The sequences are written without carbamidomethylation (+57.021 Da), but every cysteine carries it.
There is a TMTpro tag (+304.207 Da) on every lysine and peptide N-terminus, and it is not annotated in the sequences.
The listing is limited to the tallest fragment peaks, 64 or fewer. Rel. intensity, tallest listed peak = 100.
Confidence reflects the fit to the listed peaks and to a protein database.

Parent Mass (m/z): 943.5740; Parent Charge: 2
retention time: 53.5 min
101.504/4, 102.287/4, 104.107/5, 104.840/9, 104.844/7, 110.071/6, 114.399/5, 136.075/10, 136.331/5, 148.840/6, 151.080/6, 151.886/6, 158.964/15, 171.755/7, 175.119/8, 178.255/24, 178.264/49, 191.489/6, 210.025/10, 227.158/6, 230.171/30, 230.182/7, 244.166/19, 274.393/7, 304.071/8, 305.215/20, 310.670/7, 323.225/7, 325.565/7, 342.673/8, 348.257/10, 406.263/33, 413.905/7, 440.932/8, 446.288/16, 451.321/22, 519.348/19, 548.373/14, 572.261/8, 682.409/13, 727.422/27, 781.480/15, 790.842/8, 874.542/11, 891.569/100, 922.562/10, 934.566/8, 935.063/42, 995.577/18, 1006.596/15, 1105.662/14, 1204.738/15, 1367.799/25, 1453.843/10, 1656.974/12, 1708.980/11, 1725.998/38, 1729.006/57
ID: TIYVVDNGLRK
Chance of being right: 0.99
Elemental formula: C73[13C]14H146N18[15N]4O23 | Mass error: +2.8 ppm | Explained intensity: 44% | Bonds covered: 7 of 10 | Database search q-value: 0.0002 | Observed mass: 1885.133 Da | Residues whose order the peaks leave open: N7-R10
Peak labels:
mz,ion
136.075,imm(Y)
305.215,whole tag
406.263,b1
446.288,y5^2+
451.321,y1
519.348,b2
682.409,b3
781.480,b4
874.542,y5-NH3
891.569,y5
934.566,p-H2O^2+
935.063,p-NH3^2+
995.577,b6
1006.596,y6
1105.662,y7
1204.738,y8
1367.799,y9

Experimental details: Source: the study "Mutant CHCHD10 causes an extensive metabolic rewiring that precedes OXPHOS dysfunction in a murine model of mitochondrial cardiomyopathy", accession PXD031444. Origin (species): Mus musculus. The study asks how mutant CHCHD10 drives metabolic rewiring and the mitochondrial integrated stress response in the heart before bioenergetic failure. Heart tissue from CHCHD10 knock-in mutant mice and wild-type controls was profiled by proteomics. The digestion used trypsin. The instrument in this experiment was Orbitrap Fusion Lumos; ions were fragmented by HCD.